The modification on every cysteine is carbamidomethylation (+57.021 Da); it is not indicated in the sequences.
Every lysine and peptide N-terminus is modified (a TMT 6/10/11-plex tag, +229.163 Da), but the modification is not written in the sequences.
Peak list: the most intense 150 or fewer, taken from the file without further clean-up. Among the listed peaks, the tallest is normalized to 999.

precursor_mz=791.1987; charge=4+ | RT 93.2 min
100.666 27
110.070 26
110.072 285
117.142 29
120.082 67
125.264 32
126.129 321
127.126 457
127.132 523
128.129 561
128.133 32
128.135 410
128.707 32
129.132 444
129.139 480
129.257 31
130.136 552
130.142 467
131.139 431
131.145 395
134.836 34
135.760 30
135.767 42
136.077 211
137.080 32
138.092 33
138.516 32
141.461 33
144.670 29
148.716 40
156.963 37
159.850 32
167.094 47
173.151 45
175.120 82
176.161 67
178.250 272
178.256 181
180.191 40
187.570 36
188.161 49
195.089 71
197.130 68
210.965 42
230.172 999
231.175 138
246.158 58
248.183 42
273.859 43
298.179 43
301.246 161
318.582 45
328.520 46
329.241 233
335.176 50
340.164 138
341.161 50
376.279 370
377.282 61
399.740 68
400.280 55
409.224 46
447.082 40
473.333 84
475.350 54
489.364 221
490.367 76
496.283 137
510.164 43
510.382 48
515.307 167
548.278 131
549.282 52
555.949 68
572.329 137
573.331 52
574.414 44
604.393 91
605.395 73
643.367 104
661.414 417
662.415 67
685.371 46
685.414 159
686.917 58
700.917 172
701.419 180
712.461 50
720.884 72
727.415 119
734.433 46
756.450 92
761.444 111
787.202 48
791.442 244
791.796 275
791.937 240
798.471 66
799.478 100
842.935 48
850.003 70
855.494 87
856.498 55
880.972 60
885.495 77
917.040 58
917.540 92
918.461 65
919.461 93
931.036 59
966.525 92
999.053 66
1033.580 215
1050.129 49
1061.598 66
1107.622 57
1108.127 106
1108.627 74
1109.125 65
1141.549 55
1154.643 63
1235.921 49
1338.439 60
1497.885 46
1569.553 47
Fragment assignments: 376.279 = y1 +K; 489.364 = y2 +L; 604.393 = y3 +D; 661.414 = y4 +G; 798.471 = y5 +H; 399.740 = y5^2; 855.494 = y6 +G; 1154.643 = y9 +GIE; 329.241 = b1 +V; 400.280 = b2 +A; 515.307 = b3 +D; 572.329 = b4 +G; 685.414 = b5 +I; 756.450 = b6 +A; 885.495 = b7 +E; 700.917 = b10^2 +TGK; 1497.885 = b11 +P; 931.036 = b14^2 +VTY; 966.525 = y7-18; 301.246 = a1; 298.179 = int(PVT); 110.072 = imm. H; 120.082 = imm. F; 136.077 = imm. Y; 230.172 = tag ion; 126.129 = tag reporter; 127.126 = tag reporter; 127.132 = tag reporter; 128.129 = tag reporter; 128.133 = tag reporter; 128.135 = tag reporter; 129.132 = tag reporter; 129.139 = tag reporter; 130.136 = tag reporter; 130.142 = tag reporter; 131.139 = tag reporter; 131.145 = tag reporter; 137.080 = imm. Y+i; 231.175 = tag ion+i; 377.282 = y1+i; 490.367 = y2+i; 573.331 = b4+i; 605.395 = y3+i; 662.415 = y4+i; 701.419 = b10^2+i; 856.498 = y6+i
Shortlist:
1. VADGIAETGKPVTYFGIEGHGDLK [firm]
Monoisotopic mass: 3160.7377 Da
Share of listed intensity explained: 64%
Source protein: Altronate dehydratase (Dhaf_4418, B8FVM1)
Location: 92-115
Species: Desulfitobacterium hafniense
Observed mass: 3160.766 Da
Order taken from the database: T8-K10, V12-Y14, G16-E18

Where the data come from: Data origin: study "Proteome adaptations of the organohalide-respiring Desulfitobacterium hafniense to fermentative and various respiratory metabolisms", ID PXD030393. Biological source: Desulfitobacterium hafniense DCB-2. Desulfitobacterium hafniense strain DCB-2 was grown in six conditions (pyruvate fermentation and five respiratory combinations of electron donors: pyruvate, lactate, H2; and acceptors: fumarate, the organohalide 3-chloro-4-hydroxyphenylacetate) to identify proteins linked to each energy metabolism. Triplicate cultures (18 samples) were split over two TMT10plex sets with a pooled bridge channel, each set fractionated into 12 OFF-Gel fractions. Recorded for this sample: strain: DCB-2; material: cells; extract: OFF-Gel peptide fraction; fraction: 02. Protease used: trypsin. Fragmentation was carried out by HCD, with Orbitrap Fusion Lumos as the instrument.